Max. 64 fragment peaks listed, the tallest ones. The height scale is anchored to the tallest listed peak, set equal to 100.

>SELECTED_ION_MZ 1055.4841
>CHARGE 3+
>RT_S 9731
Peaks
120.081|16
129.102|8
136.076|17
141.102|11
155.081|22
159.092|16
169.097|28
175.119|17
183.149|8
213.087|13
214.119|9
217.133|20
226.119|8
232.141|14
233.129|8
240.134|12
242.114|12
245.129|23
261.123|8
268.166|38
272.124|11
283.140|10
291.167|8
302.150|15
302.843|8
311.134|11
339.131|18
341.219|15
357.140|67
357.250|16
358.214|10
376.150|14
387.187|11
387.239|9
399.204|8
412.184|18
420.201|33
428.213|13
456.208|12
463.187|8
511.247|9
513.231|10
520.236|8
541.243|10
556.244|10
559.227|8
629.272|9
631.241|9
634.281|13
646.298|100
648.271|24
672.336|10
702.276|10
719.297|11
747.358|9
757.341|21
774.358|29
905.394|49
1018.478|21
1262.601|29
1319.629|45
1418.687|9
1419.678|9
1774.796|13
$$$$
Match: WTGIDVPDYSNAAPGSDVGPFIMQPEGMGR
Confidence: high
Modified residues: none; Chemical formula: C139H206N36O45S2; Monoisotopic mass: 3163.4379 Da; Error: -2.4 ppm; Observed mass: 3163.430 Da; Residues whose order the peaks leave open: W1-V6, P7-D17, P20-F21, P25-E26, G27-M28
Fragment assignments:
y6: 646.298
int PGSD: 357.140
y8: 905.394
y12: 1319.629
y4: 420.201
y7: 774.358
y11: 1262.601
int AP: 169.097
int PF: 245.129
int PG: 155.081
y9: 1018.478
int PF-CO: 217.133
int QPEG: 412.184
y1: 175.119
imm. Y: 136.076
imm. F: 120.081
imm. W: 159.092
int GPF: 302.150
int PDY: 376.150
y2: 232.141
int PD: 213.087
int PGS: 242.114
int PGSDV: 456.208
int AAP: 240.134
int DVG: 272.124
int AP-CO: 141.102
int TGID: 387.187
b6: 672.336
int PFI: 358.214
int PGSDVG: 513.231
y13 isotope: 1419.678
y6-NH3: 629.272
y13: 1418.687
int QP: 226.119

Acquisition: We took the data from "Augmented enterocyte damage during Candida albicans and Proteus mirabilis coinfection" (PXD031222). The study covers Candida albicans and Proteus mirabilis HI4320. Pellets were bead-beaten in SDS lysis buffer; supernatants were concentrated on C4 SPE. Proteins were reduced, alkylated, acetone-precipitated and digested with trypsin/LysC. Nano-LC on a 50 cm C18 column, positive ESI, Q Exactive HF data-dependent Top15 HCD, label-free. Conditions of this sample: strain: HI4320; medium: KBM cell culture medium; treatment: none (unconditioned medium); time: 5 h. Peptides were produced with trypsin as the protease. The instrument was Q Exactive HF.